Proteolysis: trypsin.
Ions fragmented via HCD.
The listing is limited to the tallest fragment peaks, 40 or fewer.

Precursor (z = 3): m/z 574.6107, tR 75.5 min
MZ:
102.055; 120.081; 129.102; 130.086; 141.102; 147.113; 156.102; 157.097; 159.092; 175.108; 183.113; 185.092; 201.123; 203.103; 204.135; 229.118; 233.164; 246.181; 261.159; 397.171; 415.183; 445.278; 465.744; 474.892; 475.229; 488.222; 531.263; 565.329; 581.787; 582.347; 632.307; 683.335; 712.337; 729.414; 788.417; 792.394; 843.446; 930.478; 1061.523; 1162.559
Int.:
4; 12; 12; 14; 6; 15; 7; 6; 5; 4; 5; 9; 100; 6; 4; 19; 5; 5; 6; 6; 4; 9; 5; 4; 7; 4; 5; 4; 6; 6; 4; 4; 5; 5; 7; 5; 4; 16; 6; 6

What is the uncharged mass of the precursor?
1720.810 Da, which is the difference m/z − 1.00728 multiplied by 3.

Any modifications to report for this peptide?
Negative.

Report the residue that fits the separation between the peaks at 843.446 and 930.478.
The two peaks differ by 87.032; this matches serine (S), residue mass 87.032.

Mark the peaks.
147.113: y1+
246.181: y2+
445.278: y4+
843.446: y7+
930.478: y8+
465.744: y8++
1061.523: y9+
531.263: y9++
1162.559: y10+
581.787: y10++
632.307: y11++
229.118: b2+
129.102: y1-H2O+
130.086: y1-NH3+
201.123: a2+
175.108: int TT-CO
185.092: int TT-H2O
203.103: int TT
102.055: imm(E)
120.081: imm(F)

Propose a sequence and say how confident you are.
DIETTTMSNFHAQVK (99%)